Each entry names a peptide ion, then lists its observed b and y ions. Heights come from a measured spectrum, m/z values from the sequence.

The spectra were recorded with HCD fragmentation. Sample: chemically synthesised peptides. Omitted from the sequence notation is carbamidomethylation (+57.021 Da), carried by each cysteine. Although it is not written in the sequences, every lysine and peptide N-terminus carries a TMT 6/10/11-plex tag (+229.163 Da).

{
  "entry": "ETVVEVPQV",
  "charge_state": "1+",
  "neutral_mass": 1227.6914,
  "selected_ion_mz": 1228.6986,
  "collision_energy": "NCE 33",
  "mz_values": [246.14,343.20,359.21,442.27,460.26,559.33,658.40,787.44,886.51,983.56,1111.62],
  "intensity_values": [0.01,0.07,0.05,0.02,0.12,0.27,0.27,1.00,0.44,0.02,0.03],
  "ion": ["y2+","y3+","b1+","y4+","b2+","b3+","b4+","b5+","b6+","b7+","b8+"]
}

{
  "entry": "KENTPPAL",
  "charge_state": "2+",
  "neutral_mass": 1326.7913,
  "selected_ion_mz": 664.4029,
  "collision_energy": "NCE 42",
  "mz_values": [132.10,203.14,300.19,397.24,466.28,514.81,563.34,587.43,598.86,716.47,830.51,931.56],
  "intensity_values": [0.02,0.07,0.65,1.00,0.72,0.22,0.07,0.17,0.09,0.12,0.38,0.14],
  "ion": ["y1+","y2+","y3+","y4+","b4++","b5++","b6++","b1+","b7++","b2+","b3+","b4+"]
}

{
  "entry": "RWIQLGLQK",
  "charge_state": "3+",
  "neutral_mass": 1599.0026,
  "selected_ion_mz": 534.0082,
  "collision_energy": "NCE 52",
  "mz_values": [193.64,286.68,343.22,376.28,386.27,407.25,463.79,492.30,504.33,548.85,572.35,617.42,674.44,685.43,787.52,813.49,926.58,983.60],
  "intensity_values": [0.64,0.25,0.14,1.00,0.91,0.43,0.09,0.16,0.48,0.02,0.20,0.09,0.17,0.27,0.05,0.14,0.02,0.09],
  "ion": ["b1++","b2++","b3++","y1+","b1+","b4++","b5++","b6++","y2+","b7++","b2+","y3+","y4+","b3+","y5+","b4+","b5+","b6+"]
}